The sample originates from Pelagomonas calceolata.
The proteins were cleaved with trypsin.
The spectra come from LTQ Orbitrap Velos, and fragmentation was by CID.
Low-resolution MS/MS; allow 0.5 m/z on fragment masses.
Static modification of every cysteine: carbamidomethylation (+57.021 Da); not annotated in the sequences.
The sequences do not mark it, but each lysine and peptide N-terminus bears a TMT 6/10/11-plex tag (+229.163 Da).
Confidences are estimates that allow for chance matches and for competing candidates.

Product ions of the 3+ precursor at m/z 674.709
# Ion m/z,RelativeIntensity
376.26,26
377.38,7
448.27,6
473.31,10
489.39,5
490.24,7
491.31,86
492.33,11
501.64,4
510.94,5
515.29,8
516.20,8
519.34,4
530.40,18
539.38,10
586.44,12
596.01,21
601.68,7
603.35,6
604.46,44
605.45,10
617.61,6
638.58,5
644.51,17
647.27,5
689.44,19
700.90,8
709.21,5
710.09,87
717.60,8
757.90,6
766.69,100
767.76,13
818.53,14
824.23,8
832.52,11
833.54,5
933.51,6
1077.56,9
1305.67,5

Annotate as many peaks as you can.
376.26 y(1) +K | 491.31 y(2) +D | 604.46 y(3) +L | 717.60 y(4) +L | 832.52 y(5) +D | 448.27 b(2) +FA | 519.34 b(3) +A | 689.44 b(5) +GL | 818.53 b(6) +E | 933.51 b(7) +D | 510.94 b(8)(2+) +S | 1077.56 b(9) +G | 539.38 b(9)(2+) | 596.01 b(10)(2+) +L | 1305.67 b(11) +D | 710.09 b(12)(2+) +L | 766.69 b(13)(2+) +L | 824.23 b(14)(2+) +D | 586.44 y(3)-H2O | 530.40 b(9)-H2O(2+) | 644.51 b(11)-H2O(2+) | 700.90 b(12)-H2O(2+) | 473.31 y(2)-H2O or y(6)(2+) | 492.33 y(2) M+1 | 605.45 y(3) M+1 | 833.54 y(5) M+1

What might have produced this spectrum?
FAAGLEDSGLDLLDK
Probability: 99%
Next best: none